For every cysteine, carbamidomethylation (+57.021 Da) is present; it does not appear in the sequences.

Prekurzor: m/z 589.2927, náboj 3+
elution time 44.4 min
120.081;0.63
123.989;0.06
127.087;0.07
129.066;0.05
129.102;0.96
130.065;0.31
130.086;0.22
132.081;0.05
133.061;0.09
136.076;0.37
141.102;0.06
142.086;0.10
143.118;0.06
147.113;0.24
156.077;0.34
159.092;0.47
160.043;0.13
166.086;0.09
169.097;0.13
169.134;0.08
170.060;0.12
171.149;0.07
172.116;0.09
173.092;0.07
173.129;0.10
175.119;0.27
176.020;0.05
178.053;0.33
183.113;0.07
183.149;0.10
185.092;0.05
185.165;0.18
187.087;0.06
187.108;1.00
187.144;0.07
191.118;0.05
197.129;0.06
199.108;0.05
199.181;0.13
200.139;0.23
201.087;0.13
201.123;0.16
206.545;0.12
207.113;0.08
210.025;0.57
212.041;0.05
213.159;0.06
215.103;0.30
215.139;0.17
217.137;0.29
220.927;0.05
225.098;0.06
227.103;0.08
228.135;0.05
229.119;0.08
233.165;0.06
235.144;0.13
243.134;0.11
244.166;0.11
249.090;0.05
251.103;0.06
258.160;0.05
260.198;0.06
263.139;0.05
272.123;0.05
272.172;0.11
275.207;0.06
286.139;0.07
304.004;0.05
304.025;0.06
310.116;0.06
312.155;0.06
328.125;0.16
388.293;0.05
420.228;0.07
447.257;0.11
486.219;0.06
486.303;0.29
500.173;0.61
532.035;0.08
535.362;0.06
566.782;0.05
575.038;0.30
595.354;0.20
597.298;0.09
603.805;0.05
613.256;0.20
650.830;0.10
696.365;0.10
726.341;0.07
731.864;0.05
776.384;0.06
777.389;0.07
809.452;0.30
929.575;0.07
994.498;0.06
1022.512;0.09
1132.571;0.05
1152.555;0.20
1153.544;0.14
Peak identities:
mz,ion
187.108,a2
500.173,y5
156.077,y1
215.103,b2
1152.555,y11
613.256,y6
328.125,y3
1022.512,b10-18
286.139,b3
726.341,y7
776.384,y15^2
486.219,b5
310.116,y3-18
272.123,internal-AEA
731.864,y14-18^2
Candidate: DVAEAKPELSLLGDGDH
Confidence: 99%
PTMs: none
Cleavages seen: 9 of 16
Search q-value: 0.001
Source protein: Isoamyl acetate-hydrolyzing esterase 1 homolog (IAH1, Q2TAA2)
Observed mass: 1764.856 Da
Order taken from the database: D1-V2, E4-A5, P7-S10, G13-D14, G15-D16

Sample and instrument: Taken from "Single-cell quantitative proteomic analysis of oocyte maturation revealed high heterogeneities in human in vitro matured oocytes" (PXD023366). Taxonomy: Homo sapiens. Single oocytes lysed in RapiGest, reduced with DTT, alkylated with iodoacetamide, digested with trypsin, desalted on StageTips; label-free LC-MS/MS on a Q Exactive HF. Conditions of this sample: material: oocyte (single cell); time: metaphase II; treatment: in vitro maturation. The enzyme used for digestion was trypsin. Fragment spectra were generated by HCD and measured on Q Exactive HF.